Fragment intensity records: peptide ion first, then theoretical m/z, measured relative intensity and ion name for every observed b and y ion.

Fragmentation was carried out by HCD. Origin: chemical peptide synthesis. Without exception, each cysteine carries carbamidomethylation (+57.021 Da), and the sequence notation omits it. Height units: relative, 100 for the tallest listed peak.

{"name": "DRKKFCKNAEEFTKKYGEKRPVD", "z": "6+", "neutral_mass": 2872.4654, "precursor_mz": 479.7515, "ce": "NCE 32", "peakList": [[134.045,97,"y1"],[233.113,7,"y2"],[264.666,42,"b4++"],[272.135,12,"b2"],[307.685,17,"y5++"],[321.845,27,"b7+++"],[330.166,17,"y3"],[338.200,17,"b5++"],[359.859,37,"b8+++"],[364.533,7,"y9+++"],[383.538,24,"b9+++"],[400.230,20,"b3"],[400.717,20,"y7++"],[407.231,5,"y10+++"],[418.216,20,"b6++"],[426.552,17,"b10+++"],[440.914,14,"y11+++"],[469.566,36,"b11+++"],[482.263,100,"b7++"],[486.267,29,"y4"],[489.937,29,"y12+++"],[518.589,7,"b12+++"],[528.325,12,"b4"],[532.951,19,"y13+++"],[539.285,15,"b8++"],[546.296,53,"y9++"],[552.272,5,"b13+++"],[574.803,12,"b9++"],[575.965,12,"y14+++"],[599.644,22,"y15+++"],[610.343,19,"y10++"],[614.362,14,"y5"],[637.668,3,"b15+++"],[639.325,12,"b10++"],[660.867,15,"y11++"],[675.394,2,"b5"],[680.357,5,"y17+++"],[703.846,19,"b11++"],[734.401,12,"y12++"],[743.405,3,"y6"],[777.380,7,"b12++"],[798.923,8,"y13++"],[800.426,12,"y7"],[827.904,3,"b13++"],[863.444,3,"y14++"],[963.489,10,"y8"],[1091.584,2,"y9"]]}

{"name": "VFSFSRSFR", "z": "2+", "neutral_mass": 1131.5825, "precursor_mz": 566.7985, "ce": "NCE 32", "peakList": [[175.119,100,"y1"],[247.144,69,"b2"],[322.187,8,"y2"],[334.176,20,"b3"],[400.214,6,"y6++"],[409.219,24,"y3"],[443.730,29,"y7++"],[517.264,57,"y8++"],[652.353,8,"y5"],[724.378,6,"b6"],[886.453,29,"y7"],[958.478,35,"b8"]]}

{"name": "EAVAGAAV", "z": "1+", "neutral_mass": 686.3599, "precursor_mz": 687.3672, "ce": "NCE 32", "peakList": [[118.086,4,"y1"],[189.123,49,"y2"],[201.087,100,"b2"],[260.160,10,"y3"],[300.155,98,"b3"],[317.182,13,"y4"],[371.193,28,"b4"],[388.219,31,"y5"],[428.214,44,"b5"],[487.287,8,"y6"],[499.251,88,"b6"],[570.288,34,"b7"]]}

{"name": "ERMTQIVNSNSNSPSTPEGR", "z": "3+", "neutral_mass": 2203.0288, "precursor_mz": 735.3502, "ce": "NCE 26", "peakList": [[232.140,10,"y2"],[372.188,45,"y7++"],[415.704,10,"y8++"],[429.729,7,"b7++"],[458.236,48,"y4"],[559.283,7,"y5"],[630.804,17,"b11++"],[646.298,28,"b5"],[673.800,10,"y13++"],[723.334,17,"y14++"],[731.341,34,"b13++"],[743.368,100,"y7"],[759.382,34,"b6"],[830.400,28,"y8"],[858.450,34,"b7"],[944.443,21,"y9"],[972.493,14,"b8"],[1031.475,14,"y10"],[1059.525,10,"b9"],[1145.518,3,"y11"],[1173.568,7,"b10"],[1260.600,7,"b11"],[1346.593,7,"y13"],[1461.675,7,"b13"]]}

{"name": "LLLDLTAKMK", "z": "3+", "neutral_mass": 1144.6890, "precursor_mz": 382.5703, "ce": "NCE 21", "peakList": [[147.113,3,"y1"],[227.175,22,"b2"],[278.153,2,"y2"],[346.212,9,"y6++"],[403.726,11,"y7++"],[406.248,2,"y3"],[455.286,3,"b4"],[460.268,100,"y8++"],[477.285,8,"y4"],[516.810,43,"y9++"],[578.333,16,"y5"],[691.417,17,"y6"],[806.444,25,"y7"],[919.528,2,"y8"]]}

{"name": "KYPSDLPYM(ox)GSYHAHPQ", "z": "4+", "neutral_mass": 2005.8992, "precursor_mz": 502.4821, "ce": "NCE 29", "peakList": [[147.076,60,"y1"],[244.129,73,"y2"],[292.166,10,"b2"],[295.146,2,"y5++"],[352.684,1,"b6++"],[381.188,4,"y3"],[389.218,1,"b3"],[435.189,79,"y11+++"],[448.704,5,"y8++"],[452.225,6,"y4"],[472.884,1,"y12+++"],[476.250,1,"b4"],[522.222,22,"y9++"],[589.284,7,"y5"],[591.277,100,"b5"],[603.753,33,"y10++"],[652.280,94,"y11++"],[704.361,22,"b6"],[708.822,2,"y12++"],[752.347,3,"y6"],[839.379,2,"y7"],[896.401,11,"y8"],[1043.436,4,"y9"]]}

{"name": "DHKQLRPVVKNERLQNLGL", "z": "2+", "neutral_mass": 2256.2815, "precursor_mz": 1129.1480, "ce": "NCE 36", "peakList": [[253.093,9,"b2"],[381.188,4,"b3"],[509.247,5,"b4"],[622.331,3,"b5"],[778.432,5,"b6"],[800.955,4,"b13++"],[813.494,5,"y7"],[818.486,3,"y14++"],[857.497,1,"b14++"],[875.028,2,"y15++"],[921.526,3,"b15++"],[939.058,2,"y16++"],[942.537,1,"y8"],[978.548,2,"b16++"],[1003.105,3,"y17++"],[1035.090,1,"b17++"],[1056.580,2,"y9"],[1063.601,10,"b18++"],[1071.635,100,"y18++"],[1073.621,1,"b9"],[1184.675,2,"y10"],[1201.716,2,"b10"],[1283.743,1,"y11"],[1479.864,4,"y13"]]}